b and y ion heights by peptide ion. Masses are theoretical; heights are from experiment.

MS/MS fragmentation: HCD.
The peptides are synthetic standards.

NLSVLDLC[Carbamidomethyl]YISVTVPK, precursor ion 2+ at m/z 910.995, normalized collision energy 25
147.11 32 y1
228.13 759 b2
244.17 999 y2
315.17 227 b3
343.23 166 y3
414.23 185 b4
444.28 224 y4
527.32 144 b5
543.35 79 y5
630.38 330 y6
642.35 174 b6
704.38 45 y12^2
743.47 142 y7
753.92 12 y13^2
755.43 85 b7
797.43 31 y14^2
853.97 16 y15^2
906.53 240 y8
915.46 52 b8
1066.56 542 y9
1078.52 44 b9
1179.64 305 y10
1191.61 78 b10
1278.64 24 b11
1294.67 734 y11
1377.71 15 b12
1407.76 758 y12
1478.76 9 b13
1506.82 215 y13
1593.86 295 y14

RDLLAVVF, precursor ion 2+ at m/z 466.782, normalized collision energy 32
166.09 374 y1
265.15 134 y2
285.17 15 b5^2
385.22 14 b3
498.30 62 b4
569.34 588 b5
668.41 999 b6
767.48 247 b7

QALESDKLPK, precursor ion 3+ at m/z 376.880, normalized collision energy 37
147.11 354 y1
243.18 19 y4^2
244.17 999 y2
313.19 18 b3
344.21 56 y6^2
357.25 156 y3
485.34 87 y4
600.37 23 y5
687.40 90 y6
816.45 51 y7

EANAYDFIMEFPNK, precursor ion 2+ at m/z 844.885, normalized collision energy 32
147.11 82 y1
201.09 69 b2
261.16 161 y2
315.13 298 b3
358.21 999 y3
386.17 151 b4
505.28 459 y4
549.23 47 b5
634.32 148 y5
765.36 367 y6
878.44 245 y7
1025.51 265 y8
1140.54 400 y9
1303.60 358 y10
1374.64 63 y11

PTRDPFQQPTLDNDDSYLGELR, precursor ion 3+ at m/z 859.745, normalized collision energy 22
175.12 121 y1
288.20 260 y2
421.71 147 b7^2
470.24 183 b4
474.27 258 y4
485.74 755 b8^2
534.27 95 b9^2
584.79 246 b10^2
587.35 144 y5
641.33 235 b11^2
698.85 362 b12^2
705.33 121 y12^2
714.36 111 b6
755.85 166 y13^2
755.87 166 b13^2
804.38 999 y14^2
813.38 206 b14^2
842.42 719 b7
868.41 228 y15^2
952.47 212 y8
970.47 768 b8
995.94 140 b17^2
1054.50 188 y18^2
1067.50 197 y9
1181.54 316 y10
1296.57 347 y11
1607.75 381 y14

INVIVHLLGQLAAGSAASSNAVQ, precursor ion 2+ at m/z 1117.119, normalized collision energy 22
147.08 76 y1
228.13 29 b2
246.14 150 y2
317.18 46 y3
327.20 48 b3
431.22 74 y4
440.29 30 b4
518.26 93 y5
539.36 34 b5
600.88 13 b11^2
605.29 193 y6
676.33 141 y7
676.41 30 b6
747.36 133 y8
779.46 32 b16^2
789.50 112 b7
814.98 57 b17^2
834.40 76 y9
858.49 30 b18^2
891.42 308 y10
902.58 328 b8
954.02 25 y20^2
959.03 110 b20^2
962.45 259 y11
994.55 999 b21^2
1033.49 163 y12
1044.08 534 b22^2
1087.66 232 b10
1146.57 85 y13
1200.75 349 b11
1271.78 450 b12
1274.63 35 y14
1331.66 108 y15
1342.82 445 b13
1399.84 102 b14
1444.74 18 y16
1486.87 112 b15
1557.91 101 b16
1628.95 214 b17
1694.88 28 y18
1715.98 79 b18
1793.95 21 y19
1803.01 38 b19
1917.06 20 b20
1988.09 28 b21

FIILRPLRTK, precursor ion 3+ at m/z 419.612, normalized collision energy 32
147.11 12 y1
248.16 12 y2
261.16 39 b2
307.70 6 y5^2
322.22 2 b5^2
385.75 13 y6^2
442.30 115 y7^2
498.84 999 y8^2
505.34 2 b8^2
517.35 2 y4
555.38 335 y9^2
614.40 92 y5

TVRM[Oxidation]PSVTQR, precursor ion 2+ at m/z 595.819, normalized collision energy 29
175.12 999 y1
201.12 170 b2
303.18 125 y2
357.22 365 b3
504.26 485 b4
687.38 739 y6
787.41 273 b7
834.41 373 y7
1016.52 331 b9

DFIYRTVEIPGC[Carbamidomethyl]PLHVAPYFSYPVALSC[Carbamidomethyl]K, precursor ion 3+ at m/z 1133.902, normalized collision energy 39
147.11 188 y1
263.10 183 b2
307.14 496 y2
376.19 103 b3
394.18 609 y3
507.26 217 y4
569.30 57 b9^2
578.30 398 y5
695.35 77 b5
716.35 45 y12^2
774.42 709 y7
895.47 84 b7
899.95 174 b15^2
937.48 199 y8
949.49 97 b16^2
985.00 146 b17^2
1024.51 961 b8
1024.51 961 y9
1137.59 999 b9
1291.67 159 b11
1431.70 84 y12
1451.70 266 b12
1548.75 69 b13
1661.84 338 b14